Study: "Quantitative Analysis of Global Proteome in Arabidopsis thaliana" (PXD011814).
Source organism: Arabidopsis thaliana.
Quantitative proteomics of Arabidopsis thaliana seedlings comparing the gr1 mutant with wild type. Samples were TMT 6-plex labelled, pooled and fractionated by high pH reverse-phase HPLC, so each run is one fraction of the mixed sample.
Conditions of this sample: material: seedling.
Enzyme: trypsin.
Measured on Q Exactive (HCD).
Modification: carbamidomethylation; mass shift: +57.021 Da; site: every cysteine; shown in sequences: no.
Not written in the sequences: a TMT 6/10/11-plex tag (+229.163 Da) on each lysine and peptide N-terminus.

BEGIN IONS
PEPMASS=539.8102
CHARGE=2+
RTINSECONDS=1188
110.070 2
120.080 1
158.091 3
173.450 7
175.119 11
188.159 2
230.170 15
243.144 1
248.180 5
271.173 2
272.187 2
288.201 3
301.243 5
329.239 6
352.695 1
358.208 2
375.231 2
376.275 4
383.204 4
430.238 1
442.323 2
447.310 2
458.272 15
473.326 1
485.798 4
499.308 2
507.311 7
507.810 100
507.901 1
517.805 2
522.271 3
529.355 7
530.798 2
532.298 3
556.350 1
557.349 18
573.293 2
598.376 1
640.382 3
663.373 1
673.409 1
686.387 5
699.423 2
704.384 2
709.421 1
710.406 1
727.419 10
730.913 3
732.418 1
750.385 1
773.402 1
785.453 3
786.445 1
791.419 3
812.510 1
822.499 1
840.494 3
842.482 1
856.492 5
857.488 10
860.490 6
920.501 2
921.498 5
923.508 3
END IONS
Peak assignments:
y1 +R: 175.12
y2 +I: 288.20
y3 +S: 375.23
y4 +M(ox): 522.27
y6 +LD: 750.39
b1 +V: 329.24
b2 +L: 442.32
b3 +D: 557.35
b4 +M(ox): 704.38
b5 +S: 791.42
y1-NH3: 158.09
y2-NH3: 271.17
y3-NH3: 358.21
y4-CH4SO: 458.27
y6-CH4SO: 686.39
b4-CH4SO: 640.38
b5-CH4SO: 727.42
b5-H2O: 773.40
a1: 301.24
a3: 529.36
precursor-CH4SO^2+: 507.81
precursor-H2O^2+: 530.80
cleaved tag: 230.17
Top candidate: VLDM(ox)SIR [99%]
Mods: oxidation on M4; Error: +0.3 ppm; Matched intensity: 67%; Bonds covered: 6 of 6; Measured neutral mass: 1077.606 Da